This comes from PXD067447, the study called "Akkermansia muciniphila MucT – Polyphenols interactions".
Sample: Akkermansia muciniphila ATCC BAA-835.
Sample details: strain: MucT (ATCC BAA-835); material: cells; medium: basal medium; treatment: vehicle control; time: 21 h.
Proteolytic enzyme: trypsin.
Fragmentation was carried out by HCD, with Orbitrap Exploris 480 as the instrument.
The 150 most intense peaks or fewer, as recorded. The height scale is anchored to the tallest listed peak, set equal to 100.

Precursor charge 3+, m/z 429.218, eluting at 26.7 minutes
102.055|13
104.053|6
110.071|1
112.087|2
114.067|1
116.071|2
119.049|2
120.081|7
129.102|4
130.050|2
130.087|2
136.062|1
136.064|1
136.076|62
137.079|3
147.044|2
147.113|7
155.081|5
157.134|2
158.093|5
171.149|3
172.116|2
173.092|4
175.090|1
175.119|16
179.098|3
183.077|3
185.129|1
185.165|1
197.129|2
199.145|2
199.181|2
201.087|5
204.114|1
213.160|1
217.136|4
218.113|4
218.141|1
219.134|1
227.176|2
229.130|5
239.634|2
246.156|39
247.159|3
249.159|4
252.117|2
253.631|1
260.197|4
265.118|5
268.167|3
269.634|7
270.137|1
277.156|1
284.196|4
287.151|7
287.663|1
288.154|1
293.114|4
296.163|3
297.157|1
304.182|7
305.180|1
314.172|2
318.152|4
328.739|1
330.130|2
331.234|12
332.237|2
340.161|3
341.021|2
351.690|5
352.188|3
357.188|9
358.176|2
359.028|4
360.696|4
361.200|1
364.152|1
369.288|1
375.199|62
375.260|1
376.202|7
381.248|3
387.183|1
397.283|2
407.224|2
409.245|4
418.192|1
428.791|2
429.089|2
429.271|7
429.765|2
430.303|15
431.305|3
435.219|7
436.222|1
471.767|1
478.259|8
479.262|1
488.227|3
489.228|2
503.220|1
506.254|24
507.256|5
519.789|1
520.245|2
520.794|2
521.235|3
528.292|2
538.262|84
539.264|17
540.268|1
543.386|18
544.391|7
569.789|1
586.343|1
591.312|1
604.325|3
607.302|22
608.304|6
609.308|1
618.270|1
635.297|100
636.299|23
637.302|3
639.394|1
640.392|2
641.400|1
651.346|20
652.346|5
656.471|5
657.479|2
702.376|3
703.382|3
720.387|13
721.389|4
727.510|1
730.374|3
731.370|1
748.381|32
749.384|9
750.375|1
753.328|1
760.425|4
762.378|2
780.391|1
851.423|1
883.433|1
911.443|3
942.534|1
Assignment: FRMAELYEAR (0.99)
Modifications: none; Theoretical neutral mass: 1284.6285 Da; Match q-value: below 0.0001; Protein: Tetratricopeptide TPR_2 repeat protein (Amuc_0610, B2UPH0); Protein positions: 81-90; Order not fixed by the main ion series: R2-M3
Fragment assignments: b5 at 635.297, y4 at 538.262, imm(Y) at 136.076, y3 at 375.199, y2 at 246.156, b6 at 748.381, b4 at 506.254, b5 13C at 636.299, a5 at 607.302, y5 at 651.346, y4 13C at 539.264, y1 at 175.119, a6 at 720.387, imm(E) at 102.055, b6 13C at 749.384, y3-H2O at 357.188, a4 at 478.259, y4 2+ at 269.634, imm(F) at 120.081, b2-NH3 at 287.151, b3 at 435.219, y3 13C at 376.202, imm(M) at 104.053, a5 13C at 608.304, y1-NH3 at 158.093, y2-NH3 at 229.130, y5 13C at 652.346, b4 13C at 507.256, YE-CO internal at 265.118, YE internal at 293.114, b5 2+ at 318.152, LY-CO internal at 249.159, b3 2+ at 218.113, a6 13C at 721.389, RMAE internal at 488.227, imm(Y) 13C at 137.079, y4-NH3 at 521.235, b6-H2O at 730.374, y2 13C at 247.159, b7 at 911.443, b5 13C2 at 637.302, y3-H2O 2+ at 179.098, y3-NH3 at 358.176, RMAE internal 13C at 489.228, a3 at 407.224, y6-H2O at 762.378, imm(R-NH3) at 112.087, a4 13C at 479.262, y6 at 780.391, b3-NH3 at 418.192, b3 13C at 436.222, LY internal at 277.156, YEA internal at 364.152, b4 2+ at 253.631, b2-NH3 13C at 288.154, y4 13C2 at 540.268, y4 2+ 13C at 270.137, b5-NH3 at 618.270, a5 13C2 at 609.308, y9 2+ at 569.789, y7 at 851.423
Another precursor seems to contribute: EAILVAIK, charge 2, m/z 428.78; its peaks: y1 at 147.113, b2 at 201.087, y2 at 260.197, b3 at 314.172, y3 at 331.234, y4 at 430.303, y5 at 543.386, y6 at 656.471, y7 at 727.510